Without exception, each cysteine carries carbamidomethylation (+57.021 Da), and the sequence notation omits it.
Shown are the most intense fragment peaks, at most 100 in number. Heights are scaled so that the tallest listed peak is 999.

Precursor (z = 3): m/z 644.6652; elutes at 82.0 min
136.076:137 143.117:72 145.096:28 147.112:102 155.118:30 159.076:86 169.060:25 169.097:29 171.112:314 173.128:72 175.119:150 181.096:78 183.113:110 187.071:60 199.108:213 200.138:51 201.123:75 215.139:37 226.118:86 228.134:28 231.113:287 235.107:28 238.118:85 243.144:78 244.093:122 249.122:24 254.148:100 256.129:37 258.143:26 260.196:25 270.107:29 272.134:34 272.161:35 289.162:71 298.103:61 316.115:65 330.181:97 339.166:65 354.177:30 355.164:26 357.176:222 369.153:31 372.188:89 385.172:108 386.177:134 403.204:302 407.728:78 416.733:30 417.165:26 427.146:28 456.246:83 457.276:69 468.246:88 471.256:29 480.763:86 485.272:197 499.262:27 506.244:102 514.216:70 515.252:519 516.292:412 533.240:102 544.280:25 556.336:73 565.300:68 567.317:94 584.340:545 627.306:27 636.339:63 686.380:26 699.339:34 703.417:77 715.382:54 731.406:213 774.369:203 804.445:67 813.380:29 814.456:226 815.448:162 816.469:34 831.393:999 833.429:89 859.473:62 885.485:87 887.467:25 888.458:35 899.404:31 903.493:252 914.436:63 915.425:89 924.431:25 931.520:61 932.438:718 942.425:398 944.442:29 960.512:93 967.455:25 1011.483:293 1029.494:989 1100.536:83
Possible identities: {"KNEIVFTAPTGEEINNR": "secure"}
PTMs: none
Molecular formula: C83H134N24O29
Mass error: -0.6 ppm
Matched intensity: 76%
Bond coverage: 14 of 16
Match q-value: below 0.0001
Peak assignments: 159.076 [int TG], 169.060 [int GE-H2O], 169.097 [int AP], 171.112 [int PT-CO], 175.119 [y1+], 181.096 [int PT-H2O], 187.071 [int GE], 199.108 [int PT], 200.138 [int IN-CO], 226.118 [b2-NH3+], 228.134 [int IN], 231.113 [int FT-H2O], 238.118 [int PTG-H2O], 243.144 [b2+], 244.093 [int NE], 249.122 [int FT], 256.129 [int PTG], 272.134 [y2-NH3+], 289.162 [y2+], 298.103 [int GEE-H2O], 316.115 [int GEE], 339.166 [int NEI-H2O], 354.177 [b3-H2O+], 355.164 [b3-NH3+], 357.176 [int NEI], 372.188 [b3+], 385.172 [int PTGE], 386.177 [y3-NH3+], 403.204 [y3+], 407.728 [b7-H2O++], 416.733 [b7++], 456.246 [int NEIV], 457.276 [a4+], 468.246 [b4-NH3+], 485.272 [b4+], 499.262 [y4-NH3+], 506.244 [y9-H2O++], 514.216 [int PTGEE], 515.252 [y9++], 516.292 [y4+], 567.317 [b5-NH3+], 584.340 [b5+], 703.417 [a6+], 731.406 [b6+], 774.369 [y6+], 813.380 [y7-H2O+], 831.393 [y7+], 885.485 [b8-H2O+], 903.493 [b8+], 914.436 [y8-H2O+], 915.425 [y8-NH3+], 932.438 [y8+], 1011.483 [y9-H2O+], 1029.494 [y9+], 1100.536 [y10+]

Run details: Source organism: Glycine max. The sample: material: leaf; setting: growth chamber, vermiculite; time: 28 days after planting. Proteolytic enzyme: trypsin. Analysis was carried out on Q Exactive HF.